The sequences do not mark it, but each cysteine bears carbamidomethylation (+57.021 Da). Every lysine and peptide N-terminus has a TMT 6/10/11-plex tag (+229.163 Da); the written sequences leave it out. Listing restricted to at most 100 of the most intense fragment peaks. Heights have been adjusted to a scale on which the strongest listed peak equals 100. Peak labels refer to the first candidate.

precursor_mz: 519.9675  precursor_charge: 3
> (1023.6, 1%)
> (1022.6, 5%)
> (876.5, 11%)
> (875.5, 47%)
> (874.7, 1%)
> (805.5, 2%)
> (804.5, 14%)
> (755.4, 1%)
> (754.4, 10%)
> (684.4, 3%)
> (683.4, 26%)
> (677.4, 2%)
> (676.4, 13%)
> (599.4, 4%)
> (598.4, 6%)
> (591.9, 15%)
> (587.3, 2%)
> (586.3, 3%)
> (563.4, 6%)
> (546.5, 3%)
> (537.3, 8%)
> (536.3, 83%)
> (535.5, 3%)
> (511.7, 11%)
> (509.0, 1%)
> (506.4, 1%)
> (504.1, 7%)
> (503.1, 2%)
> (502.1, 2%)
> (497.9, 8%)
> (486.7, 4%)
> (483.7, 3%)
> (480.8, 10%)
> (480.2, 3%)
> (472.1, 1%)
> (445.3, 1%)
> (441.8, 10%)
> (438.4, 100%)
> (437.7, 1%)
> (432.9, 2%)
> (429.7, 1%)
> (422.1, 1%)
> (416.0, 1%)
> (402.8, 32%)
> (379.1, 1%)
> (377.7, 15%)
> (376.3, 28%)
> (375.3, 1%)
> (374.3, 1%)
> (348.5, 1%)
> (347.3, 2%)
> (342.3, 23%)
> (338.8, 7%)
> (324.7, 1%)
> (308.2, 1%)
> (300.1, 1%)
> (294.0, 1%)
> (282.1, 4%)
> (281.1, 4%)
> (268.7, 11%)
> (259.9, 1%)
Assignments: y2^2+ (268.7), b4^2+ (338.8), y3^2+ (342.3), y1 (376.3), y4^2+ (377.7), b5^2+ (402.8), b6^2+ (438.4), y5^2+ (441.8), b7^2+ (511.7), a3 (535.5), y2 (536.3), y2 isotope (537.3), b3 (563.4), b8^2+ (591.9), b4 (676.4), b4 isotope (677.4), y3 (683.4), y3 isotope (684.4), y4 (754.4), y4 isotope (755.4), b5 (804.5), b5 isotope (805.5), b6 (875.5), b6 isotope (876.5), b7 (1022.6), b7 isotope (1023.6)
Call: LYGIQAFCK (prob. 99%)
Modified residues: only the fixed ones | Calculated mass: 1556.8791 Da | Share of listed intensity explained: 84% | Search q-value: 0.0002 | Protein: GrpE protein homolog 1, mitochondrial (GRPEL1, Q9HAV7) | Protein positions: 101-109 | Measured neutral mass: 1556.881 Da | Order not fixed by the main ion series: L1-G3

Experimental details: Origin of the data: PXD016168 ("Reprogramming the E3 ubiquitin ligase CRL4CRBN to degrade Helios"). Species of origin: Homo sapiens. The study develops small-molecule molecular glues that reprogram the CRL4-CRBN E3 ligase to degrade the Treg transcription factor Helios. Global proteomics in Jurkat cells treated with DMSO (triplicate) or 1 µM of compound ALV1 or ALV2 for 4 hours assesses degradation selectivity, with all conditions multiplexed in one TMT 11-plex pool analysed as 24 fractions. Recorded for this sample: run type: fraction series; strain: Jurkat; material: cells; health: T-cell acute lymphoblastic leukemia cell line; time: 4 hours; tmt channels: vehicle (DMSO) x3, ALV1 1 µM, ALV2 1 µM; fraction: 4. Cleaved with trypsin. The measurements used Orbitrap Fusion Lumos as the mass spectrometer and CID for fragmentation. Fragments were measured at unit resolution, so match them within 0.5 m/z.